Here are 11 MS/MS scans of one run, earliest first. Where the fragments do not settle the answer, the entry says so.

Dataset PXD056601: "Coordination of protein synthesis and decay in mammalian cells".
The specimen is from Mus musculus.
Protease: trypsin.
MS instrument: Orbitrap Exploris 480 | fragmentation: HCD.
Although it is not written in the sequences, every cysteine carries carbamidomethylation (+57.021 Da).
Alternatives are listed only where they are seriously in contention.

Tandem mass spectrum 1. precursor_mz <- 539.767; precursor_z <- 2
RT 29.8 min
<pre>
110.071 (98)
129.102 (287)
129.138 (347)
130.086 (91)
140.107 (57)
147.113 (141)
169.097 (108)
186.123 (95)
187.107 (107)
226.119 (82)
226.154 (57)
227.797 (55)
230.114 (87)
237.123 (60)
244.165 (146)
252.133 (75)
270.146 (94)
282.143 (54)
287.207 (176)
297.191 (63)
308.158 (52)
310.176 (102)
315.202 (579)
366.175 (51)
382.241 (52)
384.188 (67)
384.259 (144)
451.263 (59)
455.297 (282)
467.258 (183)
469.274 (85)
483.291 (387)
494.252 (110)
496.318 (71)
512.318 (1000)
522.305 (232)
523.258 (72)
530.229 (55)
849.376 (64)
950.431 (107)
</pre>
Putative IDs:
  KTDTEEEVK (prob. 0.90)
Modifications: none
Calculated mass: 1077.5190 Da
Explained intensity: 12%
Backbone bonds with an ion: 3 of 8
Species: Mus musculus
Observed mass: 1077.519 Da
Fragment ions: 129.102: y1-H2O, 130.086: y1-NH3, 147.113: y1, 308.158: y5-H2O^2, 849.376: y7, 950.431: y8

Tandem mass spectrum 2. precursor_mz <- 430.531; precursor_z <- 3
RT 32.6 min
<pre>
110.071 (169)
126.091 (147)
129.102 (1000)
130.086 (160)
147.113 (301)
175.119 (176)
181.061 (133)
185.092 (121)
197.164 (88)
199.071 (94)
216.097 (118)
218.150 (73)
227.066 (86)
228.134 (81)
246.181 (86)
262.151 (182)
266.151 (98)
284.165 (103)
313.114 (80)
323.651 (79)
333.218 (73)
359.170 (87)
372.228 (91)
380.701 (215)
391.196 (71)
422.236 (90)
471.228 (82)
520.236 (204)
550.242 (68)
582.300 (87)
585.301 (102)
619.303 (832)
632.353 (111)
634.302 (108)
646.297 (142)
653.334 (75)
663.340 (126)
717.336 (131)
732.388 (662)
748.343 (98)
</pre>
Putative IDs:
  EDSQLASM[Oxidation]QHK (prob. 0.90)
Modifications: oxidation on M8
Calculated mass: 1288.5718 Da
Explained intensity: 35%
Backbone bonds with an ion: 3 of 10
Species: Mus musculus
Observed mass: 1288.571 Da
Fragment ions: 110.071: H immonium, 129.102: y1-H2O, 130.086: y1-NH3, 147.113: y1, 227.066: b2-H2O, 323.651: y5^2, 359.170: y6^2, 471.228: y8-NH3^2, 582.300: y5-CH4SO, 646.297: y5, 653.334: y6-CH4SO, 717.336: y6

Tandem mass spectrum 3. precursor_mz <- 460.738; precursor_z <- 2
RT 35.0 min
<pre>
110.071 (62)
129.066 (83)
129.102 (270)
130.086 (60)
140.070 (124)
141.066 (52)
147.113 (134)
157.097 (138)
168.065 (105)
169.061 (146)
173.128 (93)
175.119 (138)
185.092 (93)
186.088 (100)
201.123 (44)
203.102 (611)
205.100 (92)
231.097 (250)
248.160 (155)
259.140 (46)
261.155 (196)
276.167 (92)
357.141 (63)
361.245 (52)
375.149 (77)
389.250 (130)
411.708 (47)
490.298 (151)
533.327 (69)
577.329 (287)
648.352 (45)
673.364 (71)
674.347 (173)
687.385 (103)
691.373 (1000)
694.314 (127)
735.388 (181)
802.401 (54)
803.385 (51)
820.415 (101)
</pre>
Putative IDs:
  GQSDTAITK (prob. 0.99)
Modifications: none
Calculated mass: 919.4611 Da
Explained intensity: 21%
Backbone bonds with an ion: 6 of 8
Species: Mus musculus
Observed mass: 919.461 Da
Fragment ions: 129.102: y1-H2O, 130.086: y1-NH3, 147.113: y1, 169.061: b2-NH3, 186.088: b2, 248.160: y2, 361.245: y3, 533.327: y5, 648.352: y6, 735.388: y7

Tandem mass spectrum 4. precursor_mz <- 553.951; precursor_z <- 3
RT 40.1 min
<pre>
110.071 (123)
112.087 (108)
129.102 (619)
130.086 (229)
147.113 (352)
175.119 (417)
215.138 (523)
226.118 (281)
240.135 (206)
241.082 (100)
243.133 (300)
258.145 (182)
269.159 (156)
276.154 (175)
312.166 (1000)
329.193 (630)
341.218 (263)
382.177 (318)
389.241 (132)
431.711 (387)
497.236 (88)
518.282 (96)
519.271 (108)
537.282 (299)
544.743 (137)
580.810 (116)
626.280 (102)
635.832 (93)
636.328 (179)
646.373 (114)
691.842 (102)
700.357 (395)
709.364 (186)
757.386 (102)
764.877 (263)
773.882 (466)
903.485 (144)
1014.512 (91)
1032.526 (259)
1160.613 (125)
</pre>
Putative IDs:
  IEEQKEEQKELEK (prob. 0.99)
Modifications: none
Calculated mass: 1658.8363 Da
Explained intensity: 52%
Backbone bonds with an ion: 10 of 12
Species: Mus musculus
Observed mass: 1658.831 Da
Fragment ions: 129.102: y1-H2O, 130.086: y1-NH3, 147.113: y1, 215.138: a2, 243.133: b2, 258.145: y2-H2O, 276.154: y2, 389.241: y3, 518.282: y4, 580.810: y9^2, 635.832: y10-H2O^2, 636.328: y10-NH3^2, 646.373: y5, 700.357: y11-H2O^2, 709.364: y11^2, 757.386: b6, 764.877: y12-H2O^2, 773.882: y12^2, 903.485: y7, 1014.512: y8-H2O, 1032.526: y8, 1160.613: y9

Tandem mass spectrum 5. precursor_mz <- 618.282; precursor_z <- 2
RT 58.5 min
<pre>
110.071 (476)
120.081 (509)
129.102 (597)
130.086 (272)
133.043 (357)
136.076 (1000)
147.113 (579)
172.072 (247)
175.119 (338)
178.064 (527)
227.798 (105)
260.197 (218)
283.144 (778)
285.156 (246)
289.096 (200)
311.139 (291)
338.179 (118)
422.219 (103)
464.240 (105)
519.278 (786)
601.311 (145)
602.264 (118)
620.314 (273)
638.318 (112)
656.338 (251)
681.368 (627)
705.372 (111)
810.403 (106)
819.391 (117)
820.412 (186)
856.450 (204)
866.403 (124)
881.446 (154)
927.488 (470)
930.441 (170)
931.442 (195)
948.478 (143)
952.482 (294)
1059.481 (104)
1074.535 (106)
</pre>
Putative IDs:
  CQQDSDELLK (prob. 0.90)
Modifications: only the fixed ones
Calculated mass: 1234.5500 Da
Explained intensity: 22%
Backbone bonds with an ion: 3 of 9
Species: Mus musculus
Observed mass: 1234.549 Da
Fragment ions: 129.102: y1-H2O, 130.086: y1-NH3, 133.043: a1, 147.113: y1, 260.197: y2, 289.096: b2, 930.441: y8-NH3, 931.442: y8-NH3 isotope

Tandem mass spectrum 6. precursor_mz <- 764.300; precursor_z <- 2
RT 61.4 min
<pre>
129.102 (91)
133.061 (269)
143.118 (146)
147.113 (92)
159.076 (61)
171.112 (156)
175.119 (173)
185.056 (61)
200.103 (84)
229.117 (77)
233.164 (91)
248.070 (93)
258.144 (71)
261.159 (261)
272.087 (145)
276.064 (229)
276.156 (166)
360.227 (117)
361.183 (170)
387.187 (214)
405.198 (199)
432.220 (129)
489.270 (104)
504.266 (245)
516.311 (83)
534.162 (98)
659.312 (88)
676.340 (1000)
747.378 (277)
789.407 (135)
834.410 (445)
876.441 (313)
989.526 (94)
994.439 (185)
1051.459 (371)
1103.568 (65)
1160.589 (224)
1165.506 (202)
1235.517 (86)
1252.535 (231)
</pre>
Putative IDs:
  DCSNGCSAPFAGER (prob. 0.99)
Modifications: only the fixed ones
Calculated mass: 1526.5878 Da
Explained intensity: 52%
Backbone bonds with an ion: 10 of 13
Species: Mus musculus
Observed mass: 1526.585 Da
Fragment ions: 159.076: int. SA, 175.119: y1, 248.070: a2, 276.064: b2, 361.183: y3, 432.220: y4, 534.162: b5, 659.312: y6-NH3, 676.340: y6, 747.378: y7, 834.410: y8, 994.439: y9, 1051.459: y10, 1165.506: y11, 1235.517: y12-NH3, 1252.535: y12

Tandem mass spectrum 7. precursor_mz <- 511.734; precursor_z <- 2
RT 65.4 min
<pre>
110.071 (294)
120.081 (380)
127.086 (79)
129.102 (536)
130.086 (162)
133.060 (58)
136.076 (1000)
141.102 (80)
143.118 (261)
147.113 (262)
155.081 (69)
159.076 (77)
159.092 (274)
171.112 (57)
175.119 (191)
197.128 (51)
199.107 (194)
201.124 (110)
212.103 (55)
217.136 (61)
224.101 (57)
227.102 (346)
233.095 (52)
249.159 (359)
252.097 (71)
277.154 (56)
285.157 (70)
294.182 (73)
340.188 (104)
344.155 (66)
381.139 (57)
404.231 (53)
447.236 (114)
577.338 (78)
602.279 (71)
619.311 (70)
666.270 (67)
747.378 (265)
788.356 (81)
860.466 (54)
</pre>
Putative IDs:
  GLWNEEM[Oxidation]K (prob. 0.90)
Modifications: oxidation on M7
Calculated mass: 1021.4539 Da
Explained intensity: 28%
Backbone bonds with an ion: 3 of 7
Species: Mus musculus
Observed mass: 1021.453 Da
Fragment ions: 129.102: y1-H2O, 130.086: y1-NH3, 143.118: a2, 147.113: y1, 159.092: W immonium, 171.112: b2, 602.279: y5-CH4SO, 666.270: y5, 788.356: y6-CH4SO

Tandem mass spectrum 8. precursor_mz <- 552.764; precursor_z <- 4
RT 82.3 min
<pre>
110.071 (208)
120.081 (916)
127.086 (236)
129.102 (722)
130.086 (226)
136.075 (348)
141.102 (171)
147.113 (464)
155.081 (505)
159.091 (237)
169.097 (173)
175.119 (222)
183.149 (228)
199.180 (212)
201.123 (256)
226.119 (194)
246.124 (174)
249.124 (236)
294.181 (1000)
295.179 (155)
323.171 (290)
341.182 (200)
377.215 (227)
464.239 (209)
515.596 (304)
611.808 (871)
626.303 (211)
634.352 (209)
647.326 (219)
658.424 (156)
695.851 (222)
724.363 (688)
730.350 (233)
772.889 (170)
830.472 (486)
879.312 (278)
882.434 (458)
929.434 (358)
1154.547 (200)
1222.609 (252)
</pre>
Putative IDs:
  QDISWFDDHKNSTGSLTTR (prob. 0.60)
  none of these (prob. 0.40)
Observed mass: 2207.027 Da
Fragment ions: 110.071: H immonium, 120.081: F immonium, 159.091: W immonium, 175.119: y1, 377.215: y3, 634.352: y6

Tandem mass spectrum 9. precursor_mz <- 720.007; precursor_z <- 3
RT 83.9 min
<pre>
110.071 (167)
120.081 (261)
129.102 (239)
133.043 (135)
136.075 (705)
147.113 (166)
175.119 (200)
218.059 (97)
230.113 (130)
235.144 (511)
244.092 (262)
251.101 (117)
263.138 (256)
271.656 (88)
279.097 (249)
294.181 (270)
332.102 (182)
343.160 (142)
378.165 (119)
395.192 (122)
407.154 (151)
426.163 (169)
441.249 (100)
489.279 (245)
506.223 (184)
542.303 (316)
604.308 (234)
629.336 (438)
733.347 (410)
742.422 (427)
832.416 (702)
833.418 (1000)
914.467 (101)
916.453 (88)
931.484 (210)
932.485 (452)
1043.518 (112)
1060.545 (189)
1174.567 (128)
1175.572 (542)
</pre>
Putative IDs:
  CGNLNFTHDGNSVISPVGNR (prob. 0.90)
Modifications: only the fixed ones
Calculated mass: 2157.0021 Da
Explained intensity: 22%
Backbone bonds with an ion: 6 of 19
Species: Mus musculus
Observed mass: 2156.999 Da
Fragment ions: 110.071: H immonium, 120.081: F immonium, 133.043: a1, 175.119: y1, 218.059: b2, 271.656: y5^2, 332.102: b3, 542.303: y5, 629.336: y6, 742.422: y7
Another precursor seems to contribute: VYDQVVEDLNSR (2+), giving 263.138: b2, 378.165: b3, 489.279: y4, 506.223: b4, 604.308: y5, 733.347: y6, 832.416: y7, 931.484: y8, 1174.567: y10

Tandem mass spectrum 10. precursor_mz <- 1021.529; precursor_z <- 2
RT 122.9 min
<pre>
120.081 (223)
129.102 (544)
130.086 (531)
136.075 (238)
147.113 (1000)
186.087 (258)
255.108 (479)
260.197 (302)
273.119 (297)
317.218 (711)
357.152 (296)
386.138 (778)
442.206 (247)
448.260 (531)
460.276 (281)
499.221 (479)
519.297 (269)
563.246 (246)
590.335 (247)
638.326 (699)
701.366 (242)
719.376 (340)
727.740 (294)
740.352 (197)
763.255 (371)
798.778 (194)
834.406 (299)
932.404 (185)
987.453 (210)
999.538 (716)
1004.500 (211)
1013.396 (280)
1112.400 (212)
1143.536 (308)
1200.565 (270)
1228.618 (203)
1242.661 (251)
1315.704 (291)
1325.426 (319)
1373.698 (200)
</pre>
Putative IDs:
  GQSLPSVMGSVPEGVLEDIK (prob. 0.90)
Modifications: none
Calculated mass: 2041.0402 Da
Explained intensity: 32%
Backbone bonds with an ion: 7 of 19
Species: Mus musculus
Observed mass: 2041.043 Da
Fragment ions: 129.102: y1-H2O, 130.086: y1-NH3, 147.113: y1, 186.087: b2, 255.108: b3-H2O, 260.197: y2, 273.119: b3, 999.538: y9, 1242.661: y12, 1373.698: y13

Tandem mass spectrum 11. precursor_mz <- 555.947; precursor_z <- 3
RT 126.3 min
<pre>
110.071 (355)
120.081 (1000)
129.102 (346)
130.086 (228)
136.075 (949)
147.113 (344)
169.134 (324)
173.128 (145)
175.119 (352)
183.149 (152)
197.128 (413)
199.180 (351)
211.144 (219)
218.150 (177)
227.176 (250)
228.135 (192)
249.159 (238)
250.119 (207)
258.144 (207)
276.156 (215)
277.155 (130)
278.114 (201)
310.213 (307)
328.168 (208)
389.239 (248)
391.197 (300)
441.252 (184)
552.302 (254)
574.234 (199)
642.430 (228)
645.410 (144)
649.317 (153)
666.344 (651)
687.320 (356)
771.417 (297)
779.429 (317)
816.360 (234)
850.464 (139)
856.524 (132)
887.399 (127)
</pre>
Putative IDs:
  LPVMMDEALNYLEK (prob. 0.99)
Modifications: none
Calculated mass: 1664.8154 Da
Explained intensity: 70%
Backbone bonds with an ion: 11 of 13
Species: Mus musculus
Observed mass: 1664.819 Da
Fragment ions: 129.102: y1-H2O, 130.086: y1-NH3, 136.075: Y immonium, 147.113: y1, 169.134: int. PV-CO, 183.149: a2, 197.128: int. PV, 211.144: b2, 228.135: int. LN, 249.159: int. YL-CO, 250.119: int. NY-CO, 258.144: y2-H2O, 276.156: y2, 277.155: int. YL, 278.114: int. NY, 310.213: b3, 328.168: int. PVM, 389.239: y3, 391.197: int. LNY, 441.252: b4, 552.302: y4, 574.234: int. PVMMD, 649.317: y5-NH3, 666.344: y5, 687.320: b6, 779.429: y6, 816.360: b7, 850.464: y7, 887.399: b8